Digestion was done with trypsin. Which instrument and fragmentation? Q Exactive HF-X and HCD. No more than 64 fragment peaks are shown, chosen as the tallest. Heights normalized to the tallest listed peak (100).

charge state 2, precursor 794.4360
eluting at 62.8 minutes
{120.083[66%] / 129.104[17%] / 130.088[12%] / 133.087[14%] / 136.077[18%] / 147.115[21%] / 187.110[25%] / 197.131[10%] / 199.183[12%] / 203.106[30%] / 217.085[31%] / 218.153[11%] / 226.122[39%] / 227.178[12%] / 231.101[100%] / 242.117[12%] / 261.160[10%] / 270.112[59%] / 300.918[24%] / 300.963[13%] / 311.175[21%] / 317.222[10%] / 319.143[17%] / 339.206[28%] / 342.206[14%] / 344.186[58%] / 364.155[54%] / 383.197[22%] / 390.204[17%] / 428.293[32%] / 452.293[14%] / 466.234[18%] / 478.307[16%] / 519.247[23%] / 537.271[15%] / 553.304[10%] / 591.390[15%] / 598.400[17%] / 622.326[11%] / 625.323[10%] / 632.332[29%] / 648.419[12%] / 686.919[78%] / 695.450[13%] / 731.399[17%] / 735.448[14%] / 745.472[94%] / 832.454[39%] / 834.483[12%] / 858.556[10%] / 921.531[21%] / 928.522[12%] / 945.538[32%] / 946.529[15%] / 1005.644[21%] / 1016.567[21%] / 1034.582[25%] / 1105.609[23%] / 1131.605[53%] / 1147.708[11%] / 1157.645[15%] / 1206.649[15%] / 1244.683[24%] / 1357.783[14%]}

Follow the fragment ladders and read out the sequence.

Taking the precursor at m/z 794.4360 with its charge of 2+, we get a neutral mass of 1586.857 Da.

y-ion ladder, read starting at the C-terminus, from H2O plus a proton (19.018):
y1 147.115: +128.097 = K
y3 390.204: +243.089 = possibly D + Q, or E + N, or G + W (order not shown)
y4 519.247: +129.043 = E
y5 632.332: +113.085 = L/I
y6 731.399: +99.067 = V
y7 832.454: +101.055 = T
y8 945.538: +113.084 = L/I
y9 1016.567: +71.029 = A
y10 1131.605: +115.038 = D
y11 1244.683: +113.078 = L/I
y12 1357.783: +113.100 = L/I
The gap from the last y ion to the whole peptide (MH+) is 230.08, which corresponds to possibly E + T (order not shown)

Here is the b series, read from the N-terminus and starting from a proton (1.007):
b2 231.101: +230.094 = possibly E + T, or M + V (order not shown)
b3 344.186: +113.085 = L/I

What the steps support is [gap 230.094]LLDALTVLE[gap 243.089]K; they leave the rest open. L = Leu or Ile.

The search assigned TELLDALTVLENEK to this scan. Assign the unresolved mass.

Gap 230.094 -> TE (230.090)
Gap 243.089 -> NE (243.086)
The whole peptide comes to 1586.840 Da, against 1586.857 measured.

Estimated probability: 99%
Explained peaks: 147.115 = y1, 390.204 = y3, 519.247 = y4, 632.332 = y5, 731.399 = y6, 832.454 = y7, 945.538 = y8, 1016.567 = y9, 1131.605 = y10, 1244.683 = y11, 1357.783 = y12, 231.101 = b2, 344.186 = b3, 129.104 = y1-18, 130.088 = y1-17, 928.522 = y8-17, 625.323 = b6-18, 203.106 = a2, 342.206 = int. LLD